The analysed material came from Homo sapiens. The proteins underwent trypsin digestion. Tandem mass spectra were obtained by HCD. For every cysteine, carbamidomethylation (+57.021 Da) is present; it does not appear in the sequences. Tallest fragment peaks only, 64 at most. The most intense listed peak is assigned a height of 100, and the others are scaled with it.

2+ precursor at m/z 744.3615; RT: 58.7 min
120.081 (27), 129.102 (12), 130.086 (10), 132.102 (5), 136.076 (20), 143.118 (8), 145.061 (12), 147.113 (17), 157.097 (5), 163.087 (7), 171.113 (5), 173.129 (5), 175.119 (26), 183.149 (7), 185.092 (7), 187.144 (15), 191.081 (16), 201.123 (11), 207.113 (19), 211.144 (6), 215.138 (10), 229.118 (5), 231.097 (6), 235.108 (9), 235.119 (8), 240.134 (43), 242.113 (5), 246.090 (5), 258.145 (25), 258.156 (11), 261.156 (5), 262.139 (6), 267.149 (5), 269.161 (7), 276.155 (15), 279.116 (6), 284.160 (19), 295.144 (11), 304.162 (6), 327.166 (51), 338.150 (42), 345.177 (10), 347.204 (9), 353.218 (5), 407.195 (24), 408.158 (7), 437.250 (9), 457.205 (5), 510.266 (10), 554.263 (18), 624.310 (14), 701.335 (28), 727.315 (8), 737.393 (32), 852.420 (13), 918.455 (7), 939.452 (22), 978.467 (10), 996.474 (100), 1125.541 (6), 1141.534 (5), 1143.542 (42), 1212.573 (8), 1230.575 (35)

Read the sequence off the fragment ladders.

A precursor at m/z 744.3615 with charge 2+ means a neutral mass of 1486.708 Da.

y-ion series, C-terminus onward, starting at 19.018 (water plus a proton):
y1 175.119: +156.101 = R
y3 347.204: +172.085 = a gap that may be A + T (this step gives no order)
y4 510.266: +163.062 = Y
y5 624.310: +114.044 = N
y6 737.393: +113.083 = L/I
y7 852.420: +115.027 = D
y8 939.452: +87.032 = S
y9 996.474: +57.022 = G
y10 1143.542: +147.068 = F
y11 1230.575: +87.033 = S
Difference between MH+ and the last y ion: 257.14 = a gap that may be E + K, or R + T (this step gives no order)

We read the b series from the N-terminus, starting from a proton (1.007):
b? 145.061: +144.054 = a gap that may be G + S (this step gives no order)
b? 258.145: +113.084 = L/I
b? 345.177: +87.032 = S

Together the steps give <gap 144.054>LSFGSDLNY<gap 172.085>R, with each open stretch written as its mass. L stands for leucine or isoleucine, which have the same mass.

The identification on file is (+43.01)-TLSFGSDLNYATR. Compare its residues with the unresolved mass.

(+43.01)-T weighs 144.053, for the gap of 144.054.
AT weighs 172.085, for the gap of 172.085.
Calculated mass 1486.705 Da; observed 1486.708 Da.

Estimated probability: 99%
Labelled peaks: 996.474 is y9 | 327.166 is b3-H2O | 240.134 is b2-H2O | 1143.542 is y10 | 1230.575 is y11 | 737.393 is y6 | 120.081 is imm(F) | 175.119 is y1 | 258.145 is b2 | 939.452 is y8 | 136.076 is imm(Y) | 207.113 is int. SF-CO | 624.310 is y5 | 852.420 is y7 | 145.061 is b1 | 201.123 is int. LS | 258.156 is y2-H2O | 510.266 is y4 | 345.177 is b3 | 235.108 is int. SF | 347.204 is y3 | 1125.541 is y10-H2O | 173.129 is int. LS-CO | 229.118 is int. DL